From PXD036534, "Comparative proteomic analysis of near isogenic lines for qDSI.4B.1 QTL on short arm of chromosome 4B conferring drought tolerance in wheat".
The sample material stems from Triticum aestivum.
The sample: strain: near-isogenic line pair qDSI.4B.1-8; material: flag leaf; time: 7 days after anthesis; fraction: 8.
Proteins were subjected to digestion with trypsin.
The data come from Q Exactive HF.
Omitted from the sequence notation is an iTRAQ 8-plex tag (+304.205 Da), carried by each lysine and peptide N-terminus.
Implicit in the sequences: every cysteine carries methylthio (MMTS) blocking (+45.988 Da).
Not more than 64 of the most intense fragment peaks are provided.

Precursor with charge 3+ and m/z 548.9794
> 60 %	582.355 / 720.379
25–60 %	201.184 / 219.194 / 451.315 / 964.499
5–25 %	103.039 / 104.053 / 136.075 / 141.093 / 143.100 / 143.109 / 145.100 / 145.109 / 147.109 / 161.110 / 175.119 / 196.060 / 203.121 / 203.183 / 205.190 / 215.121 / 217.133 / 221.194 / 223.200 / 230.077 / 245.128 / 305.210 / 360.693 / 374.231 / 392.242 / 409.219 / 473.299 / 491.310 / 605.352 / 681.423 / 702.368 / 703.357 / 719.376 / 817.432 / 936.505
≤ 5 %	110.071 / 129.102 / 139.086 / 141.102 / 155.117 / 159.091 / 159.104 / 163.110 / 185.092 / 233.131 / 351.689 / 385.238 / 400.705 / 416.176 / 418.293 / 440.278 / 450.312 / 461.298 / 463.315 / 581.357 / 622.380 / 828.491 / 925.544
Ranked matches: {"SVNDPFVMK": "99%"}
Monoisotopic mass: 1643.9166 Da | Precursor error: -0.2 ppm | Backbone bonds with an ion: 8 of 8 | Peptide ends: one end was not made by the enzyme | Stretches of unproven order: none
Peak assignments: 720.379: b4, 582.355: y2, 451.315: y1, 964.499: b6, 605.352: b3, 681.423: y3, 392.242: b1, 217.133: internal PF-CO, 491.310: b2, 702.368: b4-H2O, 305.210: intact tag, 817.432: b5, 245.128: internal PF, 936.505: a6, 104.053: immonium M, 703.357: b4-NH3, 473.299: b2-H2O, 230.077: internal ND, 828.491: y4, 463.315: a2, 925.544: y5